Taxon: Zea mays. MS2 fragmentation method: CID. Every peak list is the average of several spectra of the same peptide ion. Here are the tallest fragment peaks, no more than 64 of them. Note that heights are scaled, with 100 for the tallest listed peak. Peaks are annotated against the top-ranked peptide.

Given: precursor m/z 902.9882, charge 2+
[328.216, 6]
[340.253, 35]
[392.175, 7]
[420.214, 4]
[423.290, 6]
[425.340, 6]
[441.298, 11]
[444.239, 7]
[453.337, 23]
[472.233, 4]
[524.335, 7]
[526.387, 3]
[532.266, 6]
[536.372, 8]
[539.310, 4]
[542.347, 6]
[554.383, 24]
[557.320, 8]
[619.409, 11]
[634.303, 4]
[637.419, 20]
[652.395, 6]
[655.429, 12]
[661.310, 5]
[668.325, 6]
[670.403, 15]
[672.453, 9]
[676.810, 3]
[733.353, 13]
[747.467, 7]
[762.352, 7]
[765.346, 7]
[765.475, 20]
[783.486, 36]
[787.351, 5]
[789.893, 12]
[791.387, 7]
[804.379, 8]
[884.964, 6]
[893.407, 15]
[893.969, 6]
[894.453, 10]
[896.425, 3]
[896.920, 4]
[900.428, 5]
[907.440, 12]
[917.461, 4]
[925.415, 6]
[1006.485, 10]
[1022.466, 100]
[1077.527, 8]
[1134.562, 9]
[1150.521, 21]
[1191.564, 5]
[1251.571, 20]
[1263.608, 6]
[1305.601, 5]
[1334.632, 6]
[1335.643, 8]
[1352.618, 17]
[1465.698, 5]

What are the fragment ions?
internal IIT = 328.22; b3+ = 340.25; a4+ = 425.34; internal LIIT = 441.30; internal ITTQ = 444.24; b4+ = 453.34; a5+ = 526.39; y4+ = 532.27; b5-H2O+ = 536.37; b5+ = 554.38; b6-H2O+ = 637.42; b6+ = 655.43; y5+ = 661.31; y11++ = 676.81; y12++ = 733.35; y6+ = 762.35; b7-H2O+ = 765.48; b7+ = 783.49; y13++ = 789.89; prec-H2O++ = 893.97; y7+ = 925.42; y8+ = 1022.47; y9+ = 1150.52; y10+ = 1251.57; y11+ = 1352.62; y12+ = 1465.70

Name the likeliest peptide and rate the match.
LLIITTQPYTEDEIR - very high

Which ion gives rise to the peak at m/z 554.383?
m/z 554.383, ion b5+, the first 5 residues (LLIIT), charge 1+.

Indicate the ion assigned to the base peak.
The peak at m/z 1022.466 is assigned to y8+, which represents the last 8 residues (PYTEDEIR), charge 1+.

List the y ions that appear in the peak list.
y4, y5, y6, y7, y8, y9, y10, y11, y12 and y13.